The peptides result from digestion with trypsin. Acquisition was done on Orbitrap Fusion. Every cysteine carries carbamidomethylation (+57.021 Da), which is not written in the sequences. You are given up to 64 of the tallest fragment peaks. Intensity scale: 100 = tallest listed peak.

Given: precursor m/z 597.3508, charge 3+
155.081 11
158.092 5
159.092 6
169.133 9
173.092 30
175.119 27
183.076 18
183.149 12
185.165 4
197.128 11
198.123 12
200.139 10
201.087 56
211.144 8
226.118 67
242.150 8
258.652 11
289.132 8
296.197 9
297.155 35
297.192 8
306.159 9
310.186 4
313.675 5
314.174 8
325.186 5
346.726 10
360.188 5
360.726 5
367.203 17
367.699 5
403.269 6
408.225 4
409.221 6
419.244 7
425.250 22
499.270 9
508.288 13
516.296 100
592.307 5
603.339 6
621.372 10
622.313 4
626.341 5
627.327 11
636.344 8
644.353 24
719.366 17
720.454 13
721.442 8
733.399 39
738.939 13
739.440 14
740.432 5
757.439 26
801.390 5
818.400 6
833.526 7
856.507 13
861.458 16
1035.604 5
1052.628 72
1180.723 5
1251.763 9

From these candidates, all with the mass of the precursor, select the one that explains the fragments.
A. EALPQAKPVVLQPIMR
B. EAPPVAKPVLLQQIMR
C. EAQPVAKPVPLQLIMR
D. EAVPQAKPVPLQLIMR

The answer is A.

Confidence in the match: 0.99
Identified fragments: 158.092 (y1-NH3+), 169.133 (internal PV-CO), 173.092 (a2+), 175.119 (y1+), 183.076 (b2-H2O+), 183.149 (internal LP-CO), 197.128 (internal PV), 198.123 (internal PQ-CO), 200.139 (internal AK), 201.087 (b2+), 211.144 (internal LP), 226.118 (internal PQ), 242.150 (internal LQ), 258.652 (y4++), 289.132 (y2-NH3+), 296.197 (internal PVV), 297.155 (internal PQA), 297.192 (internal AKP), 306.159 (y2+), 314.174 (b3+), 419.244 (y3+), 425.250 (internal PQAK), 499.270 (y4-NH3+), 516.296 (y4+), 592.307 (b6-H2O+), 621.372 (internal PQAKPV), 627.327 (y5-NH3+), 644.353 (y5+), 738.939 (y13++), 739.440 (y13++ isotope), 757.439 (y6+), 856.507 (y7+), 1035.604 (y9-NH3+), 1052.628 (y9+), 1180.723 (y10+), 1251.763 (y11+)
Probably mixed in: EFKVEANIGAPQVAYR (3+, m/z 597.98): 409.221 (y3+), 508.288 (y4+), 636.344 (y5+), 733.399 (y6+), 818.400 (b7+), 861.458 (y8+)